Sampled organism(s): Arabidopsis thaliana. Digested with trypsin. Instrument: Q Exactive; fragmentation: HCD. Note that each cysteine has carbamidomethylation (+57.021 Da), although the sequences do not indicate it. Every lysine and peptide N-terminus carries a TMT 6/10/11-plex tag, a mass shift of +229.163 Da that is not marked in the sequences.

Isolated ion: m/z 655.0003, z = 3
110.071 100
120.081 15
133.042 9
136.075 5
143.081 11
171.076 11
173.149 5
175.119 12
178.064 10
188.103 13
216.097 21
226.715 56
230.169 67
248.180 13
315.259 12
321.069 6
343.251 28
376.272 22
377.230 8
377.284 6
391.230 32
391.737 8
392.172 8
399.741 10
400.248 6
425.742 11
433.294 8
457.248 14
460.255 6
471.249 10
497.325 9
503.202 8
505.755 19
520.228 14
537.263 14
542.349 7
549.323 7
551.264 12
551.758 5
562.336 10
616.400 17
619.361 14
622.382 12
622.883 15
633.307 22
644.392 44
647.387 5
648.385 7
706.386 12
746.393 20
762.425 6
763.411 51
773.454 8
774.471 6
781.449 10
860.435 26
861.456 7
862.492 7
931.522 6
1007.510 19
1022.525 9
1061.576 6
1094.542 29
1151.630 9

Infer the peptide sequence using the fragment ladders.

The precursor is at m/z 655.0003, its charge is 3+, and its neutral mass is 1961.979 Da.

The y series is read from the C-terminus and starts from water plus a proton (19.018):
y1 376.272: +357.254 = K(+229.16)
y? 562.336: +186.064 = a gap that may be W, or A + D, or E + G (this step gives no order)
y? 619.361: +57.025 = G
y? 706.386: +87.025 = S
y? 763.411: +57.025 = G
y? 862.492: +99.081 = V
y? 1022.525: +160.033 = C(+57.02)
From the last y ion to the whole peptide (MH+): 940.46 = unidentified residues

With a proton (1.007) as the starting point, the b ladder from the N-terminus reads:
b1 343.251: +342.244 = L/I with the terminal +229.16
b3 497.325: +154.074 = a gap that may be G + P (this step gives no order)
b4 644.392: +147.067 = F
b5 781.449: +137.057 = H

Between the cleavages of b 781.449 and y 1022.525, by the precursor mass: 160.02 = C(+57.02)

What the steps support is L{154.074}FHCCVGSG{186.064}K; they leave the rest open. L is written for L/I.

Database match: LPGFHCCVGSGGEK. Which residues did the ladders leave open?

PG accounts for the 154.074 gap (calc. 154.074).
GE accounts for the 186.064 gap (calc. 186.064).
Total: 1961.986 Da calculated, 1961.979 Da from the precursor.

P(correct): 99%
Labelled peaks:
110.071	imm(H)
230.169	cleaved tag
763.411	y6
644.392	b4
391.230	b5++
343.251	b1
376.272	y1
746.393	y6-NH3
616.400	a4
120.081	imm(F)
619.361	y4
315.259	a1
706.386	y5
551.264	b7++
781.449	b5
471.249	b6++
562.336	y3
133.042	imm(C(cam))
497.325	b3
1022.525	y8
391.737	b5++ 13C
862.492	y7
321.069	internal-CC
551.758	b7++ 13C
Probably mixed in: TTLIDASEHDVDGK (3+, m/z 653.68): y2 433.294, y4 647.387, y5 762.425, b5 773.454, b7 931.522